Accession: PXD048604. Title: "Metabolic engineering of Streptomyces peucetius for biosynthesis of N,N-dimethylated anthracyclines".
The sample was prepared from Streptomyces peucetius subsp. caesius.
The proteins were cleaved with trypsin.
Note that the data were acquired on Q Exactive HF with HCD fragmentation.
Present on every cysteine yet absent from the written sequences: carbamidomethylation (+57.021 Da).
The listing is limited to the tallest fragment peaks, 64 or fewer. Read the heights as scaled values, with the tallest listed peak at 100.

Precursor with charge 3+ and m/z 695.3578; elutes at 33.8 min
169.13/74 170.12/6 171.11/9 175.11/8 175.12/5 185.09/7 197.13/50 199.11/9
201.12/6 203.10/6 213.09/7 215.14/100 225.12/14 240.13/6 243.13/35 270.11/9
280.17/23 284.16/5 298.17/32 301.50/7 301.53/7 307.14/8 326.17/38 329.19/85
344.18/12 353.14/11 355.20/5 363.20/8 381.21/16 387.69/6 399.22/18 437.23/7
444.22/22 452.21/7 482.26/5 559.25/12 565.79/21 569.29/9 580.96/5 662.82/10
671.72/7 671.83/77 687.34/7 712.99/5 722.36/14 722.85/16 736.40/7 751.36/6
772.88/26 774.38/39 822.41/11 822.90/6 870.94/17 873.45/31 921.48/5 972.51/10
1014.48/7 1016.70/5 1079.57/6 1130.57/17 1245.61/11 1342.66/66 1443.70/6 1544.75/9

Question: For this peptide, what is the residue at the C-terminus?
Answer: R, that is, arginine.

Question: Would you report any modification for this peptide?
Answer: No.

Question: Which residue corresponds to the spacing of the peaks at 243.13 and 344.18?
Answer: Taking the difference yields 101.05, in agreement with threonine (T), residue mass 101.05.

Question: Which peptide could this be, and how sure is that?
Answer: EITPVTTPDGTVVSKDDGPR [firm, 99%]

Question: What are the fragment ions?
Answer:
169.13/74[int. PV-CO] 170.12/6[n/a] 171.11/9[int. TP-CO] 175.11/8[int. TT-CO] 175.12/5[y1] 185.09/7[int. PD-CO] 197.13/50[int. PV] 199.11/9[int. TP]
201.12/6[int. VT] 203.10/6[int. TT] 213.09/7[int. PD] 215.14/100[a2] 225.12/14[b2-H2O] 240.13/6[n/a] 243.13/35[b2] 270.11/9[int. PDG]
280.17/23[int. TPV-H2O] 284.16/5[n/a] 298.17/32[int. TPV] 301.50/7[n/a] 301.53/7[n/a] 307.14/8[n/a] 326.17/38[b3-H2O] 329.19/85[y3]
344.18/12[b3] 353.14/11[n/a] 355.20/5[n/a] 363.20/8[n/a] 381.21/16[n/a] 387.69/6[y7^2] 399.22/18[int. TPVT] 437.23/7[y8^2]
444.22/22[y4] 452.21/7[n/a] 482.26/5[n/a] 559.25/12[y5] 565.79/21[y11^2] 569.29/9[int. PDGTVV] 580.96/5[y17^3] 662.82/10[y13-H2O^2]
671.72/7[n/a] 671.83/77[y13^2] 687.34/7[y6] 712.99/5[n/a] 722.36/14[y14^2] 722.85/16[y14^2 M+1] 736.40/7[n/a] 751.36/6[n/a]
772.88/26[y15^2] 774.38/39[y7] 822.41/11[y16^2] 822.90/6[n/a] 870.94/17[y17^2] 873.45/31[y8] 921.48/5[y18^2] 972.51/10[y9]
1014.48/7[n/a] 1016.70/5[n/a] 1079.57/6[n/a] 1130.57/17[y11] 1245.61/11[y12] 1342.66/66[y13] 1443.70/6[y14] 1544.75/9[y15]